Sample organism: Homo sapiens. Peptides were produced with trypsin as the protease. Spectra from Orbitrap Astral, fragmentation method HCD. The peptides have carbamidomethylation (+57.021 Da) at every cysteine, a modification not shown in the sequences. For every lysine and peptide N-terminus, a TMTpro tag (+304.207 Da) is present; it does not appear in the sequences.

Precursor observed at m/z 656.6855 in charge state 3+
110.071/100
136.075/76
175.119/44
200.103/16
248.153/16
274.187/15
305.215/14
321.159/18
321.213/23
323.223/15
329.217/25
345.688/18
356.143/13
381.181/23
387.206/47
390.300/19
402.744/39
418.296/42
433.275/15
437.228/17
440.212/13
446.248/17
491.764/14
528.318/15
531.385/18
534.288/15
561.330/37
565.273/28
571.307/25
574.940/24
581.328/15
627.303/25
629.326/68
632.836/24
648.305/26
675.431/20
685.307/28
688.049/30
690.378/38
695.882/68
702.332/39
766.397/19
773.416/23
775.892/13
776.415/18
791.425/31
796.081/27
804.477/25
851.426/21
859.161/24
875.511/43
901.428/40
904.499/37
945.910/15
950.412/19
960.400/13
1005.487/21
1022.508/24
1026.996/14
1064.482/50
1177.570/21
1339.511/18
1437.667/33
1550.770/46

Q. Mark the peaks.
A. 110.071 = Imm-H; 175.119 = y1; 274.187 = y2; 305.215 = tag ion; 356.143 = internal PEE; 390.300 = a1; 418.296 = b1; 531.385 = b2; 629.326 = y5; 675.431 = b4; 766.397 = y6; 775.892 = y14^2; 804.477 = b5; 875.511 = b6; 1005.487 = y8-NH3; 1022.508 = y8; 1437.667 = y13; 1550.770 = y14

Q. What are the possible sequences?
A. ILGSEAAQQHPEEVR
Assignment confidence: very strong